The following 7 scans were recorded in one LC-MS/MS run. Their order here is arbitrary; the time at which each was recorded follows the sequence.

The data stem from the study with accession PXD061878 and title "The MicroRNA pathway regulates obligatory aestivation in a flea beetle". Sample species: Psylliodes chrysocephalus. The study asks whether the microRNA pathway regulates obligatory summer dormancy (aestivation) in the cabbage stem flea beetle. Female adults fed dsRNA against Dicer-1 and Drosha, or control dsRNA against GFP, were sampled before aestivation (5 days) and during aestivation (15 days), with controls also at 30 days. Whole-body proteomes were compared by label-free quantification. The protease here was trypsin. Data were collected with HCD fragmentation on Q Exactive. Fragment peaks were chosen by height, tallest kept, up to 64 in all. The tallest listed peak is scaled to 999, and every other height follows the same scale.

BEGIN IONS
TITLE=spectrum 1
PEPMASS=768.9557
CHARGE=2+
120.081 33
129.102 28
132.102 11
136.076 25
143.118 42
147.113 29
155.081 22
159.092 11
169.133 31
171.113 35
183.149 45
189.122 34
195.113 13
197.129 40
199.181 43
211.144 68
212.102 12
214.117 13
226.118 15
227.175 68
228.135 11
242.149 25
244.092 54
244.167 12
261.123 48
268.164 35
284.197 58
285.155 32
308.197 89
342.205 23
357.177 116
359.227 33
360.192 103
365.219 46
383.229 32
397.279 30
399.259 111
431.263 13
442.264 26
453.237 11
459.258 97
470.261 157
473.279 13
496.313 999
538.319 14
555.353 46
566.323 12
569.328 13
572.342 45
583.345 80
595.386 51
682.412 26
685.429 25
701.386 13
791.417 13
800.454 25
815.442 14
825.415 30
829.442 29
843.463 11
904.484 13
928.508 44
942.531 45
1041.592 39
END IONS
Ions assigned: 132.102 (y1 +L), 189.122 (y2 +G), 399.259 (y4 +PL), 496.313 (y5 +P), 595.386 (y6 +V), 227.175 (b2 +IL), 342.205 (b3 +D), 470.261 (b4 +Q), 583.345 (b5 +I), 843.463 (b7 +PY), 942.531 (b8 +V), 1041.592 (b9 +V), 171.113 (y2-H2O), 284.197 (y3-H2O), 453.237 (b4-NH3), 566.323 (b5-NH3), 199.181 (a2), 442.264 (a4), 555.353 (a5), 169.133 (int(VP-CO)), 183.149 (int(IP-CO)), 195.113 (int(PP)), 197.129 (int(VP)), 211.144 (int(IP)), 242.149 (int(QI)), 244.092 (int(DQ)), 261.123 (int(PY)), 268.164 (int(PLG)), 308.197 (int(PPL)), 357.177 (int(LDQ)), 360.192 (int(PYV)), 365.219 (int(PPLG)), 459.258 (int(PYVV)), 473.279 (int(IPYV)), 136.076 (immonium Y)
Peptide: ILDQIPYVVPPLGL [very strong, 99%]
Elution time: 93.9 minutes

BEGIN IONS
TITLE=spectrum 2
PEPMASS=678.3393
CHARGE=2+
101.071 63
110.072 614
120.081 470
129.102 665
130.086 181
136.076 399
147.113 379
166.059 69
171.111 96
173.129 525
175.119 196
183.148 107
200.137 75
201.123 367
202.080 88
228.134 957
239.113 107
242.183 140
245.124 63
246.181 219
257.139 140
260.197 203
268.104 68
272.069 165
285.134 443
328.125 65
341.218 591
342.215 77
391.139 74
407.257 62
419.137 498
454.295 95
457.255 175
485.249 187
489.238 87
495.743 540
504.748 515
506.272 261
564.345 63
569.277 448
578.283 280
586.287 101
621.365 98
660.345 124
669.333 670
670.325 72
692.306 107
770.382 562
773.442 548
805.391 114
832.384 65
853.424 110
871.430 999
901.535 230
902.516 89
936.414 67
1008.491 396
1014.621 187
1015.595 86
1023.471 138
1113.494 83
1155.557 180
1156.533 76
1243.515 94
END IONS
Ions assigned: 175.119 (y1 +R), 506.272 (y4 +PFS), 669.333 (y5 +Y), 770.382 (y6 +T), 871.430 (y7 +T), 1008.491 (y8 +H), 504.748 (y8++), 1155.557 (y9 +F), 578.283 (y9++), 201.123 (b2 +SI), 485.249 (b4 +FH), 245.124 (y2-NH3), 853.424 (y7-H2O), 495.743 (y8-H2O++), 569.277 (y9-H2O++), 173.129 (a2), 457.255 (a4), 239.113 (int(HT)), 257.139 (int(FH-CO)), 285.134 (int(FH)), 110.072 (immonium H), 120.081 (immonium F), 136.076 (immonium Y)
Peptide: SIFHTTYPFSR [very strong, 99%]
Elution time: 36.4 minutes

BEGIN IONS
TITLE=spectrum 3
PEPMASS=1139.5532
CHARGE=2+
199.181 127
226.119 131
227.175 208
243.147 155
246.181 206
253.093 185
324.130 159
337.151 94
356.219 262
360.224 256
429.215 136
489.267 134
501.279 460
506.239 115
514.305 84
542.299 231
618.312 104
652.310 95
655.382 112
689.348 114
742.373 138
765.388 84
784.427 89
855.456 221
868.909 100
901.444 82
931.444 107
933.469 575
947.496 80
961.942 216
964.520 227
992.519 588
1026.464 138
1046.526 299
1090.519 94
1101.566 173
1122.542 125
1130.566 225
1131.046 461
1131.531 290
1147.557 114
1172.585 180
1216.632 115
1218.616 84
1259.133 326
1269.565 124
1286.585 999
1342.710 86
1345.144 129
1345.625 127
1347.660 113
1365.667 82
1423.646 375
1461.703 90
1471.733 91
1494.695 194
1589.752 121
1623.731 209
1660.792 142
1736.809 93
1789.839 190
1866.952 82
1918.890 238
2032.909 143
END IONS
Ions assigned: 246.181 (y2 +KV), 360.224 (y3 +N), 489.267 (y4 +E), 618.312 (y5 +E), 689.348 (y6 +A), 931.444 (y8 +NQ), 1286.585 (y11 +PEE), 1423.646 (y12 +H), 1494.695 (y13 +A), 1623.731 (y14 +E), 1736.809 (y15 +L), 868.909 (y15++), 961.942 (y16++ +W), 1026.464 (y17++ +E), 227.175 (b2 +LL), 356.219 (b3 +E), 542.299 (b4 +W), 655.382 (b5 +L), 784.427 (b6 +E), 855.456 (b7 +A), 992.519 (b8 +H), 1218.616 (b10 +PE), 1347.660 (b11 +E), 1461.703 (b12 +N), 1589.752 (b13 +Q), 1660.792 (b14 +A), 1789.839 (b15 +E), 1918.890 (b16 +E), 2032.909 (b17 +N), 1269.565 (y11-NH3), 199.181 (a2), 514.305 (a4), 964.520 (a8), 1131.046 (precursor-NH3++), 243.147 (int(NK)), 429.215 (int(LEW))
Peptide: LLEWLEAHPEENQAEENKV [very strong, 99%]
Elution time: 50.2 minutes

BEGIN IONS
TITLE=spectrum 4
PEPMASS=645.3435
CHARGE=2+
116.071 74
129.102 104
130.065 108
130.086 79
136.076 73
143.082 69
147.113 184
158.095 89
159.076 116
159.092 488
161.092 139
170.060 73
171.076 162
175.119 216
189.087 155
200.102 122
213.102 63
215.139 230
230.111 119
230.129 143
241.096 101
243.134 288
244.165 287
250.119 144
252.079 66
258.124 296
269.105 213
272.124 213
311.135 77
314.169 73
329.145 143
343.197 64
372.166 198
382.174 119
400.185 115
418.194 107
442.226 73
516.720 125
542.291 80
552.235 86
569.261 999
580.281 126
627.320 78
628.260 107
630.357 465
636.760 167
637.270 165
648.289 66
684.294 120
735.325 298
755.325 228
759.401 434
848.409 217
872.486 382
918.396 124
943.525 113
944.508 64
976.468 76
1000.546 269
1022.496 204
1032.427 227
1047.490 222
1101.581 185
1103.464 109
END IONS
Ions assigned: 147.113 (y1 +K), 630.357 (y6), 759.401 (y7 +E), 872.486 (y8 +L), 943.525 (y9 +A), 1000.546 (y10 +G), 1101.581 (y11 +T), 189.087 (b2 +ST), 418.194 (b5 +TGA), 129.102 (y1-H2O), 130.086 (y1-NH3), 542.291 (y11-H2O++), 171.076 (b2-H2O), 272.124 (b3-H2O), 329.145 (b4-H2O), 400.185 (b5-H2O), 161.092 (a2), 314.169 (int(ALE)), 343.197 (int(TGAL))
Peptide: STTGALEGQNAIK [strong, 90%]
Elution time: 20.2 minutes

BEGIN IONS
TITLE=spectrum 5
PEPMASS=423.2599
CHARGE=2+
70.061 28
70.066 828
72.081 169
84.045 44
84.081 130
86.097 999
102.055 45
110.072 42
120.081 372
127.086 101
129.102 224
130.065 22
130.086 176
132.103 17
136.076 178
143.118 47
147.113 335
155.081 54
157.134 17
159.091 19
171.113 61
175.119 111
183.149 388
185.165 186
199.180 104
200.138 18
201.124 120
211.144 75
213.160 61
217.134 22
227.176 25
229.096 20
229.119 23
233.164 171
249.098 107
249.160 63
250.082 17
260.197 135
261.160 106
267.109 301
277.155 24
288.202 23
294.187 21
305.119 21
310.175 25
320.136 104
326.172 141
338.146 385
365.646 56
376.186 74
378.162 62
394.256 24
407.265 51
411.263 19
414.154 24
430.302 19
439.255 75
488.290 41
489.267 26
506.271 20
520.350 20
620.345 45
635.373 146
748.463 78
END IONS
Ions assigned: 147.113 (y1 +K), 260.197 (y2 +L), 407.265 (y3 +F), 520.350 (y4 +I), 635.373 (y5 +D), 748.463 (y6 +L), 211.144 (b2 +PL), 326.172 (b3 +D), 439.255 (b4 +I), 129.102 (y1-H2O), 130.086 (y1-NH3), 183.149 (a2), 411.263 (a4), 201.124 (int(LD-CO)), 229.119 (int(LD)), 233.164 (int(IF-CO)), 261.160 (int(IF)), 376.186 (int(DIF)), 70.066 (immonium P), 84.081 (immonium K-NH3), 86.097 (immonium L/I), 120.081 (immonium F)
Peptide: PLDIFLK [very strong, 99%]
Elution time: 50.1 minutes

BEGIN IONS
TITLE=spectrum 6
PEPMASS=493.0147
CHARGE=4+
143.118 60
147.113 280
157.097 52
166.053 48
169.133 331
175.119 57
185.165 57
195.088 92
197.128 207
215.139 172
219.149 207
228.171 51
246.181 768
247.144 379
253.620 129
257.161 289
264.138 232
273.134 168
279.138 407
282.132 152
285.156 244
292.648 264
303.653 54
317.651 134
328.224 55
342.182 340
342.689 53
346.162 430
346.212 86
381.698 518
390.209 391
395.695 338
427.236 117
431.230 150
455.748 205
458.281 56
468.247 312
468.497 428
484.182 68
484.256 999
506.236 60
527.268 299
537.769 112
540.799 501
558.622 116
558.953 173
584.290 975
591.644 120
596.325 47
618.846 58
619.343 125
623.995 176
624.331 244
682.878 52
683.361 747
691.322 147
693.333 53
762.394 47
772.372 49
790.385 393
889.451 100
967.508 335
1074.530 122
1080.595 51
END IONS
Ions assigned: 175.119 (y1 +R), 390.209 (y4 +GSA), 527.268 (y5 +H), 264.138 (y5++), 584.290 (y6 +G), 292.648 (y6++), 683.361 (y7 +V), 342.182 (y7++), 427.236 (y9++ +GI), 455.748 (y10++ +G), 967.508 (y11 +G), 484.256 (y11++), 1080.595 (y12 +I), 540.799 (y12++), 618.846 (y14++ +GV), 682.878 (y16++ +GA), 558.622 (y19+++ +DGH), 591.644 (y20+++ +V), 623.995 (y21+++ +P), 197.128 (b2 +VP), 468.247 (b5 +VDG), 790.385 (b9), 395.695 (b9++), 889.451 (b10 +V), 772.372 (b9-H2O), 169.133 (a2), 762.394 (a9), 157.097 (int(GV)), 195.088 (int(GH)), 285.156 (int(GAGV)), 506.236 (int(PVDGH)), 558.953 (y19+++ isotope), 624.331 (y21+++ isotope)
Peptide: VPVDGHGAGVIGGGIVGHGSAR [very strong, 99%]
Elution time: 25.3 minutes

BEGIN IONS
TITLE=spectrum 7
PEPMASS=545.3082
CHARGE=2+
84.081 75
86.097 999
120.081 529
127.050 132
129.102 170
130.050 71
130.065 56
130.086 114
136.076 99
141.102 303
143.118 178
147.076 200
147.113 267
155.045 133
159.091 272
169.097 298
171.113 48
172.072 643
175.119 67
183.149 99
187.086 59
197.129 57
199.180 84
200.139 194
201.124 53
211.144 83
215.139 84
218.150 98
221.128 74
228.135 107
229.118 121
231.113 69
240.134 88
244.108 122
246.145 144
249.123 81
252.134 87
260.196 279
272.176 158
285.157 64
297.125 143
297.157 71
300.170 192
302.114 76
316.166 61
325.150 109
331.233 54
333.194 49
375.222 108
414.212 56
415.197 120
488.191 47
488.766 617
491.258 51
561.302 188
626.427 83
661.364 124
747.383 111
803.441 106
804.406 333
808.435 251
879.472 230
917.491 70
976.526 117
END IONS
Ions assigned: 147.113 (y1 +K), 333.194 (y2 +W), 491.258 (y4 +GT), 661.364 (y6 +GL), 808.435 (y7 +F), 879.472 (y8 +A), 976.526 (y9 +P), 488.766 (y9++), 211.144 (b2 +IP), 129.102 (y1-H2O), 130.086 (y1-NH3), 316.166 (y2-NH3), 183.149 (a2), 228.135 (int(GLG)), 84.081 (immonium K-NH3), 86.097 (immonium L/I), 120.081 (immonium F), 159.091 (immonium W)
Peptide: IPAFGLGTWK [very strong, 99%]
Elution time: 55.1 minutes